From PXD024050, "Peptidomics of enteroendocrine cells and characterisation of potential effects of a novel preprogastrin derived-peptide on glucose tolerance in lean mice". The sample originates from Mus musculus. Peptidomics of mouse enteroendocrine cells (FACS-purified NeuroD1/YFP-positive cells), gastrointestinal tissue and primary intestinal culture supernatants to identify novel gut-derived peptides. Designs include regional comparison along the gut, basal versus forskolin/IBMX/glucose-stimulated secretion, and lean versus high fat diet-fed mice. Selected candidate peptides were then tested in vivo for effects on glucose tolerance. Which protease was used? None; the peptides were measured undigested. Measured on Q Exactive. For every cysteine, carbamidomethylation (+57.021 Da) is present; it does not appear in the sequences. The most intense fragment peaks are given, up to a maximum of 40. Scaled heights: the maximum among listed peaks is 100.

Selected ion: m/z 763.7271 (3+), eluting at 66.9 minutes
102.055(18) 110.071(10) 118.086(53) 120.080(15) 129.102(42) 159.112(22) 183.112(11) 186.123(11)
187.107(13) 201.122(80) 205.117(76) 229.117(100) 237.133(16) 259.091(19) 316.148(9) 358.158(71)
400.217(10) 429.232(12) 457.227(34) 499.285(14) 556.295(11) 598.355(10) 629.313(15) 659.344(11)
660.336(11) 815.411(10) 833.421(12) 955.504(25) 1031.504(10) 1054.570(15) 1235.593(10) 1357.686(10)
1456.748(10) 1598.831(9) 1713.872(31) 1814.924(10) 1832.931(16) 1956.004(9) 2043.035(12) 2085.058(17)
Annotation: y1 +V (118.086); y2 +S (205.117); y7 (833.421); y11 (1235.593); y17 (1832.931); b2 +VE (229.117); b3 +E (358.158); b4 +V (457.227); b5 +V (556.295); b9 (955.504); b10 +V (1054.570); b13 +SSE (1357.686); b14 +V (1456.748); b16 +KE (1713.872); b18 +IE (1956.004); b19 +E (2085.058); y2-H2O (187.107); y3-H2O (316.148); y7-H2O (815.411); y17-H2O (1814.924); y19-H2O (2043.035); a2 (201.122); a4 (429.232); internal GK (186.123); internal EE (259.091); internal VDGK (400.217); E immonium (102.055)
Candidates: {"VEEVVDGKVVSSEVKEIEESV": "confident"}
Modifications: none; Molecular formula: C98H165N23O39; Calculated mass: 2288.1635 Da; Error: -1.8 ppm; Intensity explained: 78%; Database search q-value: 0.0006; Organism: Mus musculus; Precursor neutral mass: 2288.159 Da